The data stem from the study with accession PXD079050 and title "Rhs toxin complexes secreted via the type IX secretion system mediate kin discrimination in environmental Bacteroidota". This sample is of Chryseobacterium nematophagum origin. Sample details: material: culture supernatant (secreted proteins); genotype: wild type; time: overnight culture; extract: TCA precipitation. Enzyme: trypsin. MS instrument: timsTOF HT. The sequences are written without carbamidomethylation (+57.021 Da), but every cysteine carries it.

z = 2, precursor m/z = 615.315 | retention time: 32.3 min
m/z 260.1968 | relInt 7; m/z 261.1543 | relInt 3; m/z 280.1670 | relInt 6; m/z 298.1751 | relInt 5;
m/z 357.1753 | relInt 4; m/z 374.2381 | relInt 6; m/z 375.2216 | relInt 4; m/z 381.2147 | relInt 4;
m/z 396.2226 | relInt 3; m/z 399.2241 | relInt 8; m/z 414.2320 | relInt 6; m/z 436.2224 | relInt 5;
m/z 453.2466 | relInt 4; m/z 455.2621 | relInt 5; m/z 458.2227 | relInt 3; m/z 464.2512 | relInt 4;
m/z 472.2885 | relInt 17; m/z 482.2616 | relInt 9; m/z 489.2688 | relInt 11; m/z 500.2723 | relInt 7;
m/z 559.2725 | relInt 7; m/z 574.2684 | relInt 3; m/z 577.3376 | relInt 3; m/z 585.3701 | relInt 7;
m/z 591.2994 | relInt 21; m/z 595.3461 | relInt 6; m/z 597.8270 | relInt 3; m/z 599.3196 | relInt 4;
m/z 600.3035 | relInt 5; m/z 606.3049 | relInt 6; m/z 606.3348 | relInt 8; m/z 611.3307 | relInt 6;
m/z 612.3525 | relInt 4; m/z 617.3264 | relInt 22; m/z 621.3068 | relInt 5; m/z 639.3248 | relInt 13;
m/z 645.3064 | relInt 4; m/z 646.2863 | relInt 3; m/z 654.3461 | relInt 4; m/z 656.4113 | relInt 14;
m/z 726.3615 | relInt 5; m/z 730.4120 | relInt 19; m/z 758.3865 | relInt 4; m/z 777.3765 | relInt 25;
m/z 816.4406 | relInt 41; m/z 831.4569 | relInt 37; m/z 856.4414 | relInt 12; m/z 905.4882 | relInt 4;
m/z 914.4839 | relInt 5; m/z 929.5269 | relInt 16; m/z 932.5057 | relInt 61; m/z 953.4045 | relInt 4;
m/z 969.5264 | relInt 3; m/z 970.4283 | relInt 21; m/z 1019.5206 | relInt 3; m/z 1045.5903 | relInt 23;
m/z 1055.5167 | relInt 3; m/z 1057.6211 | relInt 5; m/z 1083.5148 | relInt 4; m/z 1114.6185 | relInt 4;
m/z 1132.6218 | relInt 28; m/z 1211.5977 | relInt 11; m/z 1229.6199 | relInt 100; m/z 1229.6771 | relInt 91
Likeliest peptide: [Gln->pyro-Glu]-QVNKWSEDIK (prob. 0.99)
Mods: cyclisation to pyroglutamate on the N-terminus | Formula: C55H84N14O18 | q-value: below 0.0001 | Source protein: T9SS C-terminal target domain-containing protein (D1632_03715, A0A3M7LG42) | Position in protein: 51-60 | Species: Chryseobacterium nematophagum | Stretches of unproven order: Q1-V2, N3-K4
Peak labels: 260.1968 is y2; 375.2216 is y3; 436.2224 is b4-NH3; 453.2466 is b4; 574.2684 is y5-NH3; 591.2994 is y5; 606.3049 is prec-H2O(2+); 611.3307 is a5; 621.3068 is b5-H2O; 639.3248 is b5; 726.3615 is b6; 777.3765 is y6; 953.4045 is b8-NH3; 970.4283 is b8; 1019.5206 is y8; 1055.5167 is a9; 1083.5148 is b9; 1229.6199 is prec